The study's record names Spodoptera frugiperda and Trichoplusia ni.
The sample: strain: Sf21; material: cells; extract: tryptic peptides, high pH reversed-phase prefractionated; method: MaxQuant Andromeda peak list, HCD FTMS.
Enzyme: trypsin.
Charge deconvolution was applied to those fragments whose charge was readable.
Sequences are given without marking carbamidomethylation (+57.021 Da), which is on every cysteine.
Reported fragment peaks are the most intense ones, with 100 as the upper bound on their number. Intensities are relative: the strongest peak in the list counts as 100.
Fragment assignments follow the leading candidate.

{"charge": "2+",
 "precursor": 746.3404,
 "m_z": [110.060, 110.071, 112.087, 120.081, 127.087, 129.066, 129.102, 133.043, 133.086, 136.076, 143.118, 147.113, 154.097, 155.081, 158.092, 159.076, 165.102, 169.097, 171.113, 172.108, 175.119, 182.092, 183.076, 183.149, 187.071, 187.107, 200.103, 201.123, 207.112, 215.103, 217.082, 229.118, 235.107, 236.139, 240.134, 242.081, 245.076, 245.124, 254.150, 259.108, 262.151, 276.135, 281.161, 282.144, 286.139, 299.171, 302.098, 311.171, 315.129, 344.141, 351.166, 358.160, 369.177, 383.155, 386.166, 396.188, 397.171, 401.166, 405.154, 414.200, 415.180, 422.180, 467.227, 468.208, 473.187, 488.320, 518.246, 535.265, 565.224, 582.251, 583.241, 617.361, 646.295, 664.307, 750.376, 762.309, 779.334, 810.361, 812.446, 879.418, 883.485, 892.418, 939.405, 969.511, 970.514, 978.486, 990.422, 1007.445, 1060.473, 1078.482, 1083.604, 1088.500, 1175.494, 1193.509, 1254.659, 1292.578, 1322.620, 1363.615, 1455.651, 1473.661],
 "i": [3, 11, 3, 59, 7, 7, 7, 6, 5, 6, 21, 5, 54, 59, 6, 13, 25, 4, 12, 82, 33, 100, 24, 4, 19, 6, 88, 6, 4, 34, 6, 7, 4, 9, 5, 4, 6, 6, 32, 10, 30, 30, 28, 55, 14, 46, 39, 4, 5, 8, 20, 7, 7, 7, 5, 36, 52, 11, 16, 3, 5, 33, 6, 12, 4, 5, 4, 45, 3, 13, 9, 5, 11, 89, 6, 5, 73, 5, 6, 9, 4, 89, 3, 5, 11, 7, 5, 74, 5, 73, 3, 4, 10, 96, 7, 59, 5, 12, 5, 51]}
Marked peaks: 175.12 = y1+ +R, 262.15 = y2+ +S, 422.18 = y3+ +C, 535.27 = y4+ +L, 664.31 = y5+ +E, 779.33 = y6+ +D, 892.42 = y7+ +L, 1007.45 = y8+ +D, 1078.48 = y9+ +A, 1193.51 = y10+ +D, 1292.58 = y11+ +V, 1363.62 = y12+ +A, 200.10 = b2+ +QA, 299.17 = b3+ +V, 414.20 = b4+ +D, 158.09 = y1-NH3+, 245.12 = y2-NH3+, 405.15 = y3-NH3+, 646.30 = y5-H2O+, 762.31 = y6-NH3+, 990.42 = y8-NH3+, 1060.47 = y9-H2O+, 1175.49 = y10-H2O+, 182.09 = b2-H2O+, 183.08 = b2-NH3+, 281.16 = b3-H2O+, 282.14 = b3-NH3+, 396.19 = b4-H2O+, 397.17 = b4-NH3+, 467.23 = b5-H2O+, 468.21 = b5-NH3+, 582.25 = b6-H2O+, 583.24 = b6-NH3+, 810.36 = b8-H2O+, 939.41 = b9-H2O+, 172.11 = a2+, 143.12 = internal AV-CO, 159.08 = internal DA-CO, 171.11 = internal AV, 187.07 = internal DA, 187.11 = internal VD-CO, 201.12 = internal DL-CO, 215.10 = internal VD, 217.08 = internal DE-CO, 229.12 = internal DL, 245.08 = internal DE, 286.14 = internal AVD, 302.10 = internal DAD, 358.16 = internal LDE, 401.17 = internal VDAD, 415.18 = internal DADL, 473.19 = internal DLDE, 112.09 = imm R-NH3, 133.04 = imm C(cam)
Peptide call: QAVDADLDELCSR
P(correct): 99%
Modified residues: only the fixed ones
Elemental formula: C59H98N18O25S
Explained intensity: 74%
Bonds covered: 12 of 12
Observed mass: 1490.666 Da
Order not shown by the fragments: none